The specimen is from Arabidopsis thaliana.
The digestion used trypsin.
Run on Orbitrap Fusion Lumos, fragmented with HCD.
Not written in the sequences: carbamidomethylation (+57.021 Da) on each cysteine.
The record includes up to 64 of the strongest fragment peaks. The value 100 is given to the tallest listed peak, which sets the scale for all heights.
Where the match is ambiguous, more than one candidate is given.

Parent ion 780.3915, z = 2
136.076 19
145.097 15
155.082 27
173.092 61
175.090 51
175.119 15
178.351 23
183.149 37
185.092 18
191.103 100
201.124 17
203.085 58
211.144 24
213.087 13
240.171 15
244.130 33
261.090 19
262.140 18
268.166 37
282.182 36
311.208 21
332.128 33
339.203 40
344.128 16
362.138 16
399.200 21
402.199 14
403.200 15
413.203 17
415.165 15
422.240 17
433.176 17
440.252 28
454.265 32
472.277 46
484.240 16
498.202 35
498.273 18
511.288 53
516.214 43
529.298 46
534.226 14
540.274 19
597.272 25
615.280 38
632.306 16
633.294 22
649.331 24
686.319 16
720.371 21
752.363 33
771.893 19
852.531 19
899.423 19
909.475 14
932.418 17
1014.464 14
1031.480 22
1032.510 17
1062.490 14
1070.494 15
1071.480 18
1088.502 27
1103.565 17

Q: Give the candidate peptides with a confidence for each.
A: AMETTVANNVGPLATA [99%]

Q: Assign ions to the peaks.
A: {"int(GP)": 155.082, "y2-H2O": 173.092, "a2": 175.090, "int(PL-CO)": 183.149, "y2": 191.103, "int(TV)": 201.124, "b2": 203.085, "int(PL)": 211.144, "y3-H2O": 244.130, "int(ME)": 261.090, "y3": 262.140, "int(GPL)": 268.166, "int(PLA)": 282.182, "b3": 332.128, "int(GPLA)": 339.203, "int(MET-H2O)": 344.128, "int(MET)": 362.138, "int(VANN)": 399.200, "b4-H2O": 415.165, "b4": 433.176, "y5-H2O": 454.265, "y5": 472.277, "y6-H2O": 511.288, "b5-H2O": 516.214, "y6": 529.298, "b5": 534.226, "b6-H2O": 615.280, "b6": 633.294, "b7-H2O": 686.319, "y10-H2O": 909.475, "b9": 932.418, "b10-NH3": 1014.464, "b10": 1031.480, "b11-H2O": 1070.494, "b11-NH3": 1071.480, "b11": 1088.502}

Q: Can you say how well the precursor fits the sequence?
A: From the calculated m/z, 780.3903, an error of +1.5 ppm follows.

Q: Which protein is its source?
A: 1-aminocyclopropane-1-carboxylate oxidase 4 (ACO4, Q06588), residues 308 to 323.

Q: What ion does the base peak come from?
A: m/z 191.103 is labelled y2, which refers to the last 2 residues (TA), charge 1+.

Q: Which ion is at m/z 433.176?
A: Peak m/z 433.176 -> b4: the first 4 residues (AMET), charge 1+.